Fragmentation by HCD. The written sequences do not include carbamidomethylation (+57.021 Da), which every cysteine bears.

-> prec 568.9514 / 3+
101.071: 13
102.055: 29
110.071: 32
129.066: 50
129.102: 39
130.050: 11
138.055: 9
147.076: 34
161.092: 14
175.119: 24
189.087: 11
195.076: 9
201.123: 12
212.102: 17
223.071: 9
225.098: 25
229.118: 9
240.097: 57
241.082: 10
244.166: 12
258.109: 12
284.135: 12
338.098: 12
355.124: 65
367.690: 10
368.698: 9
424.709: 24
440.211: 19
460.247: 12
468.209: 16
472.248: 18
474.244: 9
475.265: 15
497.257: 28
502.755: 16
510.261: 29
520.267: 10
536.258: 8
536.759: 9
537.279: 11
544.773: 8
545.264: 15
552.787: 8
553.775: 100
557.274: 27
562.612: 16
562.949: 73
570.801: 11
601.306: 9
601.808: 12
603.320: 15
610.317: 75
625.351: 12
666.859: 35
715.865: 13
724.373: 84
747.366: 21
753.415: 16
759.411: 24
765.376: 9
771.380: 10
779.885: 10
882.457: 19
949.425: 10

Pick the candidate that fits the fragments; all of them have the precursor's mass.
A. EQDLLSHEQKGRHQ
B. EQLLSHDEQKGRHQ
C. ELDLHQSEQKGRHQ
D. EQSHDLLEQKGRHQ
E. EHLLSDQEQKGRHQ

Option A. b and y ions matched to peaks: 13 for A, 9 for B, 7 for C, 9 for D and 7 for E.

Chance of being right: 99%
Peak identities: 553.775 is y9++ | 724.373 is y12++ | 610.317 is y10++ | 562.949 is parent-H2O+++ | 355.124 is b3-H2O | 240.097 is b2-H2O | 129.066 is y1-H2O | 666.859 is y11++ | 147.076 is y1 | 110.071 is imm(H) | 510.261 is y8++ | 102.055 is a1 | 497.257 is y4 | 225.098 is int(SH) | 882.457 is y7 | 753.415 is y6 | 468.209 is b4-H2O | 545.264 is y9-NH3++ | 101.071 is imm(Q) | 715.865 is y12-NH3++ | 284.135 is y2 | 201.123 is int(LS) | 625.351 is y5 | 601.808 is y10-NH3++ | 258.109 is b2 | 130.050 is y1-NH3 | 771.380 is b13-NH3++ | 779.885 is b13++ | 241.082 is b2-NH3 | 229.118 is int(DL) | 368.698 is y6-NH3++ | 601.306 is y10-H2O++ | 544.773 is y9-H2O++